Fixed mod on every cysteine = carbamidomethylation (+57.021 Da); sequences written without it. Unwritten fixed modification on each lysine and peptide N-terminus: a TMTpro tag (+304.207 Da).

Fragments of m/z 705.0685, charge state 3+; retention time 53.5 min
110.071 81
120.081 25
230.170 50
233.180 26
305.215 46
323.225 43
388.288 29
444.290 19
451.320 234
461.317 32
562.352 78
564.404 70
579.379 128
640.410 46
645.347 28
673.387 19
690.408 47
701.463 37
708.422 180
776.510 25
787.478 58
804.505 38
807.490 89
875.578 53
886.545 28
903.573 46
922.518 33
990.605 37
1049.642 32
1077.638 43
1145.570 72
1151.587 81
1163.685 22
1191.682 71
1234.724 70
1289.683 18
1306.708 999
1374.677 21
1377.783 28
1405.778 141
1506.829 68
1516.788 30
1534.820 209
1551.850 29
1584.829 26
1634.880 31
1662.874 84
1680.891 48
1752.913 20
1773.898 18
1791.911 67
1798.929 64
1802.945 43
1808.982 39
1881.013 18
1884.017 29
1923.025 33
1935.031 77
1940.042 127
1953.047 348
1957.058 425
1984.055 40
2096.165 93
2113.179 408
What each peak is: y1 451.320, y2 579.379, y3 708.422, y4 807.490, y5 922.518, b1 461.317, b4 804.505, b5 903.573, b6 990.605, b7 1077.638, b8 1191.682, b9 1306.708, b10 1405.778, b11 1534.820, b12 1662.874, y2-NH3 562.352, y3-H2O 690.408, y12-H2O 1634.880, b3-NH3 640.410, b4-NH3 787.478, b5-NH3 886.545, b9-NH3 1289.683, b9-NH3(2+) 645.347, a4 776.510, a5 875.578, a7 1049.642, a8 1163.685, a10 1377.783, a11 1506.829, p 2113.179, immonium F 120.081, tag ion 305.215
What it could be: {"RPVFVSSNDVEQK": "firm, 99%"}
Calculated monoisotopic mass: 2112.1824 Da | Mass error: +0.6 ppm | Explained intensity: 61% | Backbone bonds with an ion: 10 of 12

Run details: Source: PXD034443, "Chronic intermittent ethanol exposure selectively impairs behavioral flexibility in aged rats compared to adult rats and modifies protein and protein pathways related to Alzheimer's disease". The sample is from Rattus norvegicus. Sample details: material: hippocampus; time: young adult (8 weeks old at start); tmt mix: ethanol gavage and water gavage rats; fraction: 6. Peptides were generated by digestion with trypsin. Instrument used: Q Exactive HF.